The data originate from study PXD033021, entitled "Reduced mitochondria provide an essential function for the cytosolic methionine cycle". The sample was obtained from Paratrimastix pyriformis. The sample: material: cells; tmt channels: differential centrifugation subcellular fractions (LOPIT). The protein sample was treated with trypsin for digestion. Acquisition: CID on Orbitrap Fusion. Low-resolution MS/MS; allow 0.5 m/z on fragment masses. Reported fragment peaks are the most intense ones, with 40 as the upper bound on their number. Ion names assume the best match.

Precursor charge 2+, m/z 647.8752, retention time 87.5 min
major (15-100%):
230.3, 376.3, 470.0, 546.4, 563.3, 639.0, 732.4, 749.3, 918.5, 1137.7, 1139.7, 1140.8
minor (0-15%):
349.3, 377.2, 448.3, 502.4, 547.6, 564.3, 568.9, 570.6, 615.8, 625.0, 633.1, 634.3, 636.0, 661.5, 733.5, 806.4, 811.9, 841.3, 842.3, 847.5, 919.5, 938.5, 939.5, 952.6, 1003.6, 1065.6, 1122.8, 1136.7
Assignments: 546.4 (y(3)), 749.3 (b(5)), 563.3 (b(3)), 732.4 (y(5)), 639.0 (p-H2O++), 918.5 (y(7)), 376.3 (y(1)), 377.2 (b(1)), 919.5 (b(7)), 847.5 (y(6)), 448.3 (b(2)), 806.4 (b(6)), 634.3 (b(4)), 733.5 (y(5) isotope), 661.5 (y(4)), 349.3 (a(1)), 564.3 (b(3) isotope)
Possible identities:
- (+229.16)-FADADGLK(+229.16) [99%]
Backbone bonds with an ion: 7 of 7